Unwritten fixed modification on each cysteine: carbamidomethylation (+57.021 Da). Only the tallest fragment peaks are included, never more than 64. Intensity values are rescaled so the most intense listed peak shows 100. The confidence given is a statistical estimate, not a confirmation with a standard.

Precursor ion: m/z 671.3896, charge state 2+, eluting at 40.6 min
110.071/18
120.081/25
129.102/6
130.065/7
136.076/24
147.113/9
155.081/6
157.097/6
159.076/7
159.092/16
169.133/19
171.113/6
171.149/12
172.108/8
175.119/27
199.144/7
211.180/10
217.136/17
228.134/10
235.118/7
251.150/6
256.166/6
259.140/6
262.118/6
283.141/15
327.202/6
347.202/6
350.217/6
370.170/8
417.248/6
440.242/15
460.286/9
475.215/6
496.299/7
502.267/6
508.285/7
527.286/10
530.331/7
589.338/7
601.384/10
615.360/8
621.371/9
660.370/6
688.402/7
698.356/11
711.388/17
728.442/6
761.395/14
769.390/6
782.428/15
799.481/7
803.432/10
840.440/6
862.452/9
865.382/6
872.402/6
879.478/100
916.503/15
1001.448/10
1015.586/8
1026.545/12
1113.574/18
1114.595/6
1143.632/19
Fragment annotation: 175.119 = y1, 688.402 = y6, 803.432 = y7, 916.503 = y8, 1015.586 = y9, 508.285 = y9^2+, 1143.632 = y11, 199.144 = b2, 256.166 = b3, 327.202 = b4, 840.440 = b9, 259.140 = y2-17, 171.149 = a2
Rank 1: VVGAVIDEGLITR 99%
Error: -1.3 ppm | Matched intensity: 18% | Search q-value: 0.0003 | Measured neutral mass: 1340.765 Da | Stretches of unproven order: E8-G9, L10-T12
Probably mixed in: VGLNFSPGQSFPASQAHLR, 3+, precursor 671.68. Ions: 157.097 = b2, 496.299 = y4, 711.388 = y6, 782.428 = y7, 879.478 = y8, 1026.545 = y9, 1113.574 = y10

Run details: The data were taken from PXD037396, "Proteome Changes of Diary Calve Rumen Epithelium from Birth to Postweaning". organism=Bos taurus. Experimental condition: strain: Holstein; material: rumen epithelium. Digestion was done with trypsin. The instrument in this experiment was Q Exactive HF; ions were fragmented by HCD.